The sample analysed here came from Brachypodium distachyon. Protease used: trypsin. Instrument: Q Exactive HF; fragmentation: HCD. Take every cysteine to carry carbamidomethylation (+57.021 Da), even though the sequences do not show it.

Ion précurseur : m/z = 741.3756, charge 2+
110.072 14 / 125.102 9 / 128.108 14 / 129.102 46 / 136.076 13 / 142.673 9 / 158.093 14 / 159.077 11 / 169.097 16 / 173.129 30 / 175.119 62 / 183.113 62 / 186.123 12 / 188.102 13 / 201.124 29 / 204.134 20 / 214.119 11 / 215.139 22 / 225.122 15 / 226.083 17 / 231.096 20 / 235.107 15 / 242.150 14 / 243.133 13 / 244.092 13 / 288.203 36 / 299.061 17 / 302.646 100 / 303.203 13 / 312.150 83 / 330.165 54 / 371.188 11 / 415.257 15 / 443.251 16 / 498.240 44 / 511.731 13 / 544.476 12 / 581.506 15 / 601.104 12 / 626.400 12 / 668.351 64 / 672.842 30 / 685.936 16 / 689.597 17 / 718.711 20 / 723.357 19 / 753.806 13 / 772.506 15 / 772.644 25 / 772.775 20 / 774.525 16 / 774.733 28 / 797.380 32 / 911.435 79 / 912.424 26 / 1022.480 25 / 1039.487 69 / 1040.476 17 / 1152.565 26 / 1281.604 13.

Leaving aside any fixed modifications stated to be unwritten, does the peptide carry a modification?
None.

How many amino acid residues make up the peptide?
Residue count: 13.

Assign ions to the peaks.
175.119 y1 +R, 498.240 y4 +GEH, 668.351 y6 +GL, 797.380 y7 +E, 911.435 y8 +N, 1039.487 y9 +Q, 1152.565 y10 +I, 1281.604 y11 +E, 201.124 b2 +VT, 330.165 b3 +E, 443.251 b4 +I, 158.093 y1-NH3, 1022.480 y9-NH3, 511.731 y9-NH3²⁺, 183.113 b2-H2O, 312.150 b3-H2O, 173.129 a2, 415.257 a4, 215.139 EI-CO internal, 225.122 EI-H2O internal, 226.083 NE-H2O internal, 231.096 TE internal, 242.150 IQ internal, 243.133 EI internal, 244.092 NE internal, 110.072 H immonium

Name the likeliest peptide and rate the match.
1) VTEIQNEGLGEHR, probability 99%

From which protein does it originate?
Pre-mRNA-splicing factor ISY1 (LOC100837197, I1IBB5), residues 58 to 70.